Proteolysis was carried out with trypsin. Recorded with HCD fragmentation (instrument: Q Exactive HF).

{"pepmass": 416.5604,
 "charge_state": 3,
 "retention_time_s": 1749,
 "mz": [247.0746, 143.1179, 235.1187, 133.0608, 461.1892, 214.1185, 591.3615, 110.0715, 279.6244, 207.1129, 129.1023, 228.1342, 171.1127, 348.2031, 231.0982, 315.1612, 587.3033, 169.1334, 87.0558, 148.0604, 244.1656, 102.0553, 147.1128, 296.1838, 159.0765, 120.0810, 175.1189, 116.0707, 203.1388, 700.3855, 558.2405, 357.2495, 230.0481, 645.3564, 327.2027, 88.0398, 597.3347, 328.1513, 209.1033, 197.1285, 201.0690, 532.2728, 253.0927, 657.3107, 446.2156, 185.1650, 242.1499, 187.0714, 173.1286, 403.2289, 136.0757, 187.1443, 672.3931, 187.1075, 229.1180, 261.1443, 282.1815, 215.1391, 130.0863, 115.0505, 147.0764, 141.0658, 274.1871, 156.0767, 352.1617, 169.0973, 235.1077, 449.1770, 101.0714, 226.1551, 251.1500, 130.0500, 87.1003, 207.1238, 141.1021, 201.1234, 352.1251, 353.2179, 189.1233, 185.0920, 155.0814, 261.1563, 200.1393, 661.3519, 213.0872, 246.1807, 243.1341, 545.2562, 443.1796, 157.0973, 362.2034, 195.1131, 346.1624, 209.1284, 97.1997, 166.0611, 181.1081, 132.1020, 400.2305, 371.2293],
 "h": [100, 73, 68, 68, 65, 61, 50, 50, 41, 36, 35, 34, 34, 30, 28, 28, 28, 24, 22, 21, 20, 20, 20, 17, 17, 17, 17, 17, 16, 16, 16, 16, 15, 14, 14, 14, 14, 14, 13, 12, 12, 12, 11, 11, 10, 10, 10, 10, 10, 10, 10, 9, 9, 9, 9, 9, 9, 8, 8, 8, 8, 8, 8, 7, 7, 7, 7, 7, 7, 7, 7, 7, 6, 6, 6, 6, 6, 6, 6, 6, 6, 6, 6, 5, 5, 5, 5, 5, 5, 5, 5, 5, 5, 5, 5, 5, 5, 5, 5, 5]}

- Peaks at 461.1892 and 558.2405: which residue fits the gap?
  The gap equals 97.0513 and corresponds to proline (P), which has a residue mass of 97.0528.

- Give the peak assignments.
  461.1892  b4
591.3615  y5
110.0715  H immonium
279.6244  b5^2
129.1023  y1-H2O
348.2031  internal-PHL
231.0982  b4^2
244.1656  y2
147.1128  y1
296.1838  y5^2
558.2405  b5
357.2495  y3
88.0398  D immonium
328.1513  b3-H2O
209.1033  b2
657.3107  b6
446.2156  b8^2
130.0863  y1-NH3
226.1551  y2-H2O
443.1796  b4-H2O
346.1624  b3
181.1081  a2

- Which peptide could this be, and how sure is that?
  HAHDPVPHLPK (0.99)

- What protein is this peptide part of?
  Fungal lipase-type domain-containing protein (CELE_T21H3.1, H2KZV5), residues 226 to 236.

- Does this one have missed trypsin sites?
  The peptide contains none.

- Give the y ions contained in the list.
  y1, y2, y3 and y5.

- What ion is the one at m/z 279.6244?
  Peak m/z 279.6244 -> b5^2: the first 5 residues (HAHDP), charge 2+.